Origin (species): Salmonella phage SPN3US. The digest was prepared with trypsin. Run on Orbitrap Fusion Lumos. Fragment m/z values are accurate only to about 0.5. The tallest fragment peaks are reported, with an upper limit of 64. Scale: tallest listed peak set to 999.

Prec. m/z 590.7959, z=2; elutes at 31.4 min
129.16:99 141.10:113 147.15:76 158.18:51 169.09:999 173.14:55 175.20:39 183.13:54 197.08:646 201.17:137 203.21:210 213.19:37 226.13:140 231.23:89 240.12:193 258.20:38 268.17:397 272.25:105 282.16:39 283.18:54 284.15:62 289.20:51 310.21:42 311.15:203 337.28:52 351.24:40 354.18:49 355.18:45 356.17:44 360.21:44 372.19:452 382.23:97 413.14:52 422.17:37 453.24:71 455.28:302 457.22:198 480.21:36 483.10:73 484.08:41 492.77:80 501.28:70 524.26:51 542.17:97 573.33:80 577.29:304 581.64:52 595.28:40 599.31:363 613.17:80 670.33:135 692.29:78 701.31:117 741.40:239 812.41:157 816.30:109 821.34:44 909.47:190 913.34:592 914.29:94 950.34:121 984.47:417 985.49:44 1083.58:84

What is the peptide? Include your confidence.
PVAPDAEEPQK
Certainty: confident, 99%

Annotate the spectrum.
[(129.16, "y1-H2O"), (147.15, "y1"), (169.09, "a2"), (197.08, "b2"), (240.12, "a3"), (258.20, "y2-NH3"), (268.17, "b3"), (337.28, "a4"), (351.24, "y6++"), (354.18, "y3-H2O"), (372.19, "y3"), (457.22, "y8++"), (480.21, "b5"), (492.77, "y9++"), (501.28, "y4"), (542.17, "y10++"), (613.17, "y5-NH3"), (701.31, "y6"), (816.30, "y7"), (913.34, "y8"), (914.29, "y8 isotope"), (984.47, "y9"), (985.49, "y9 isotope"), (1083.58, "y10")]

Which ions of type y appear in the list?
y1, y3, y4, y6, y7, y8, y9 and y10.

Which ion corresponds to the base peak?
The peak at m/z 169.09 belongs to a2, i.e. the first 2 residues (PV), charge 1+, minus CO.

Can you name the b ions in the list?
b2, b3 and b5.